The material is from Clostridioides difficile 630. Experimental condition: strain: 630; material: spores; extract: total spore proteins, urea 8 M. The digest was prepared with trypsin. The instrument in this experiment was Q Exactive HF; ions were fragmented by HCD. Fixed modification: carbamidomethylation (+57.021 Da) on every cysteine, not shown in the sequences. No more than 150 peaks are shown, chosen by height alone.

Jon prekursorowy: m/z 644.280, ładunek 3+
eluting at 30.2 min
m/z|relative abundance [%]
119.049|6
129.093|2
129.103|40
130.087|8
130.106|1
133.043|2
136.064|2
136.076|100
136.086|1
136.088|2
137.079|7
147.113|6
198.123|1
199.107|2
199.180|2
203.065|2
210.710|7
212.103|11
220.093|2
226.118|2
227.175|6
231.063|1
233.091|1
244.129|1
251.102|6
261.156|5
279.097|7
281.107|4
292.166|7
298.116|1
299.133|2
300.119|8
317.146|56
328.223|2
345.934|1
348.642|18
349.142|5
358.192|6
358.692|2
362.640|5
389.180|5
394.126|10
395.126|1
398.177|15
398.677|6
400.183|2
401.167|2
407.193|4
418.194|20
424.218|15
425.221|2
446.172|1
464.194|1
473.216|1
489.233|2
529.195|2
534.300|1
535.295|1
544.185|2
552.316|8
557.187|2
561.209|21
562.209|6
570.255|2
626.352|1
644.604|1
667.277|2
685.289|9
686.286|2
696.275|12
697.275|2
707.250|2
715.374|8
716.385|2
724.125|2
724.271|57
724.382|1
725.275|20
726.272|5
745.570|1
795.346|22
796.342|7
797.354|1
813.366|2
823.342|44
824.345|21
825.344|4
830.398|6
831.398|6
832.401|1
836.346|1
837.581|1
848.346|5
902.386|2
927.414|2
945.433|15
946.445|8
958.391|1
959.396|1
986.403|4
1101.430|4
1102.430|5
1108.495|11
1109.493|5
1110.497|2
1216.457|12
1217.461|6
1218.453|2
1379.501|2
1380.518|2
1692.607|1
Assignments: Imm-Y = 136.076 | b5 = 724.271 | b6 = 823.342 | y1-H2O = 129.103 | a6 = 795.346 | b4 = 561.209 | b6 isotope = 824.345 | b5 isotope = 725.275 | y3 = 424.218 | y7 = 945.433 | a5 = 696.275 | b9 = 1216.457 | y8 = 1108.495 | int(YDD) = 394.126 | y4 = 552.316 | y5 = 715.374 | y1-NH3 = 130.087 | a6 isotope = 796.342 | int(DY) = 279.097 | int(YK) = 292.166 | Imm-Y isotope = 137.079 | y1 = 147.113 | y5(2+) = 358.192 | y6 = 830.398 | b4 isotope = 562.209 | b9 isotope = 1217.461 | y6 isotope = 831.398 | int(DY-CO) = 251.102 | y8 isotope = 1109.493 | b8 isotope = 1102.430 | b5(2+) = 362.640 | y2 = 261.156 | b5 2nd isotope = 726.272 | y3-NH3 = 407.193 | b4(2+) = 281.107 | b7 = 986.403 | b6 2nd isotope = 825.344 | b8 = 1101.430 | a5 isotope = 697.275 | int(DYKY) = 570.255 | b4-NH3 = 544.185 | b5-NH3 = 707.250 | y3 isotope = 425.221 | int(DD-CO) = 203.065 | int(YDDY) = 557.187 | a1 = 133.043 | y5(2+) isotope = 358.692 | y7-H2O = 927.414 | y8 2nd isotope = 1110.497 | y2-NH3 = 244.129 | y1-H2O isotope = 130.106 | int(DD) = 231.063 | y4-H2O = 534.300 | int(YDD) isotope = 395.126 | y7(2+) = 473.216 | y6 2nd isotope = 832.401
Leading candidate: CERDYVYDDYKYNK
Match confidence: secure, 99%
Could also be: nothing close
Modifications: only the fixed ones
Formula: C85H119N21O29S
Monoisotopic mass: 1929.8203 Da
Cleavages seen: 10 of 13
Precursor neutral mass: 1929.818 Da